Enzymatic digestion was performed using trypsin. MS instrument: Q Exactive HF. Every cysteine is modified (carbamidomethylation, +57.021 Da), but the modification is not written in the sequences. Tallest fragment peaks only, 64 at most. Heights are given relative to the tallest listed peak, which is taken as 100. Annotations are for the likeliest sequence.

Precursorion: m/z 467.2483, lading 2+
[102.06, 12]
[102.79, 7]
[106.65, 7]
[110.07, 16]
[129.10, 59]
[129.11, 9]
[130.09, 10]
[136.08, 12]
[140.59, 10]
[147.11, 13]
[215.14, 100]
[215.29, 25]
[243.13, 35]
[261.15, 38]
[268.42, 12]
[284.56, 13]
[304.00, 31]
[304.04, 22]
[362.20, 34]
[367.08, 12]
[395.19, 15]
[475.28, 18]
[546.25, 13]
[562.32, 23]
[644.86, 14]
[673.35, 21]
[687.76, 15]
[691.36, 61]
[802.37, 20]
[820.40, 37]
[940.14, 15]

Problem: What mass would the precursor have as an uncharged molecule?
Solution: It is 932.482 Da, since (m/z − 1.00728) × 2 gives that value.

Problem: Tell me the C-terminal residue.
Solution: Lysine, i.e. K.

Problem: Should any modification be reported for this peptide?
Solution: No, nothing to report.

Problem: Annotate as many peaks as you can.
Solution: imm E (102.06); y1-H2O (129.10); y1-NH3 (130.09); y1 (147.11); a2 (215.14); b2 (243.13); y2 (261.15); y3 (362.20); y4 (475.28); y5 (562.32); y6 (691.36); y7 (820.40)

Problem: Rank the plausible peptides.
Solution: LEESLTNK
Probability correct: 99%

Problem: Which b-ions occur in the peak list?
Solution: b2.

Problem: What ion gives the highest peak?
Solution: The ion observed at m/z 215.14 is a2. It represents the first 2 residues (LE), charge 1+, minus CO.